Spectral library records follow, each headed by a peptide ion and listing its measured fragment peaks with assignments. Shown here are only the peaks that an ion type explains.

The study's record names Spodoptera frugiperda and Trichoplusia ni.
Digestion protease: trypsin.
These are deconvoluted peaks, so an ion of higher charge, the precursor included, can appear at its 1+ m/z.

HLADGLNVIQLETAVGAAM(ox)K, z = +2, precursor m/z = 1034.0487
110.071	58	H immonium
129.102	20	y1-H2O
130.086	8	y1-NH3
147.113	14	y1
200.102	5	GAA internal
223.155	68	a2
228.134	6	LN internal
230.149	11	y2-CH4SO
242.150	7	IQ internal
251.150	100	b2
294.147	19	y2
301.187	10	y3-CH4SO
304.176	26	b3-H2O
322.186	9	b3
365.184	17	y3
429.248	27	y5-CH4SO
436.222	7	y4
437.214	26	b4
493.241	40	y5
528.315	12	y6-CH4SO
579.326	12	a6
592.313	13	y6
599.352	7	y7-CH4SO
607.319	16	b6
663.350	8	y7
700.402	8	y8-CH4SO
721.361	20	b7
764.396	10	y8
792.433	10	a8
820.430	38	b8
829.442	8	y9-CH4SO
933.513	28	b9
942.527	10	y10-CH4SO
1006.527	8	y10
1061.573	20	b10
1070.579	9	y11-CH4SO
1134.582	10	y11
1174.662	18	b11
1183.669	13	y12-CH4SO
1247.668	10	y12
1303.699	13	b12
1387.722	6	b13-NH3
1396.773	6	y14-CH4SO
1457.773	12	b14-H2O
1475.774	9	b14
1752.945	11	y18-CH4SO
1816.940	5	y18
Estimated probability: 99%

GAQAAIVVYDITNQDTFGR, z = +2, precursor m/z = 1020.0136
120.081	40	F immonium
129.066	23	b2
175.119	31	y1
200.103	37	AQ internal
232.140	21	y2
256.165	22	AAI internal
257.124	58	b3
271.140	46	AQA internal
284.195	9	AIV internal
306.144	12	TFG internal
311.135	37	b4-NH3
328.161	52	b4
355.232	19	AAIV internal
371.205	17	a5
382.172	22	b5-NH3
384.224	18	QAAI internal
399.198	100	b5
480.256	69	y4
484.290	10	a6
512.282	44	b6
595.281	14	y5
611.351	25	b7
723.342	9	y6
837.384	21	y7
938.431	35	y8
1051.516	58	y9
1166.543	47	y10
1329.606	84	y11
1428.673	79	y12
1527.743	80	y13
1640.824	31	y14
1711.864	12	y15
Estimated probability: 99%